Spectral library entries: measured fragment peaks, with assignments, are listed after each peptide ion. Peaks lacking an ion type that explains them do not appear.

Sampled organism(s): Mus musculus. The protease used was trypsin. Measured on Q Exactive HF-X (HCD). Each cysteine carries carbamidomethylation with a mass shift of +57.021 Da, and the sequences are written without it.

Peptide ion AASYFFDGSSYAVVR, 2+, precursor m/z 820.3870
115.087=10% a2,
120.081=36% immonium F,
136.076=56% immonium Y,
143.082=19% b2,
175.120=17% y1,
212.103=18% b3-H2O,
223.108=23% SY-CO internal,
230.114=32% b3,
251.103=18% SY internal,
267.150=9% FF-CO internal,
274.188=13% y2,
283.145=14% YF-CO internal,
295.147=5% FF internal,
304.130=6% ASY-H2O internal,
311.139=10% YF internal,
322.140=5% ASY internal,
365.182=15% a4,
373.255=6% y3,
375.167=21% b4-H2O,
380.160=9% SYF-H2O internal,
393.178=8% b4,
398.171=13% SYF internal,
410.170=6% FFD internal,
444.292=9% y4,
469.206=8% ASYF internal,
512.252=8% a5,
522.235=6% b5-H2O,
540.248=6% b5,
607.356=7% y5,
694.391=16% y6,
781.426=15% y7,
838.444=61% y8,
953.470=79% y9,
1100.539=100% y10,
1247.608=61% y11
How sure: 90%

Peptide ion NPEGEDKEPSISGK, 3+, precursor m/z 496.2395
102.056=17% immonium E,
129.103=39% y1-H2O,
147.113=7% y1,
167.082=5% PS-H2O internal,
184.108=9% a2,
185.093=7% PS internal,
195.077=18% b2-NH3,
199.108=7% PE-CO internal,
204.135=16% y2,
212.103=11% b2,
227.103=9% PE internal,
244.130=8% DK internal,
291.167=41% y3,
294.672=68% y6^2,
324.119=6% b3-NH3,
341.145=4% b3,
373.172=6% EDK internal,
404.251=16% y4,
423.244=4% y8^2,
458.225=33% y13^3,
480.755=9% y9^2,
491.284=20% y5,
528.191=9% PEGED internal,
570.327=7% y6-H2O,
573.786=24% y11^2,
588.336=100% y6,
629.302=23% y12-H2O^2,
638.306=13% y12^2,
686.836=13% y13^2,
699.373=7% y7-H2O,
717.380=10% y7
How sure: 99%